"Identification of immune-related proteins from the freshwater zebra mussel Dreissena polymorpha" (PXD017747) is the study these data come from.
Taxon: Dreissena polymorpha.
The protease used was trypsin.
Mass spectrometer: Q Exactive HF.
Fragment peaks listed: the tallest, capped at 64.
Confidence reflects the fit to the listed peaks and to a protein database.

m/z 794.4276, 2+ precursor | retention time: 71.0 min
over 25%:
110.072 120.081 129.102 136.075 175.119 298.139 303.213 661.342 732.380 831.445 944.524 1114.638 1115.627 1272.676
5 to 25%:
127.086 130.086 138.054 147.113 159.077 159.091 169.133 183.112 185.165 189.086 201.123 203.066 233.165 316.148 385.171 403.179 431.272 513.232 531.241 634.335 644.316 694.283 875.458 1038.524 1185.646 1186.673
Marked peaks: internal SA at 159.077; immonium W at 159.091; y1 at 175.119; internal SL-H2O at 183.112; internal SL at 201.123; b2 at 203.066; b3-H2O at 298.139; y2 at 303.213; b3 at 316.148; b4-H2O at 385.171; b4 at 403.179; b6-H2O at 513.232; b6 at 531.241; b7 at 644.316; y5 at 661.342; y6 at 732.380; y7 at 831.445; y8 at 944.524; y10 at 1114.638
Sequence: DSLSAGILVAGWDKR
ID confidence: 99%
Modified residues: none
Molecular formula: C70H114N20O22
Error: -0.6 ppm
Matched intensity: 53%
Cleavages seen: 11 of 14
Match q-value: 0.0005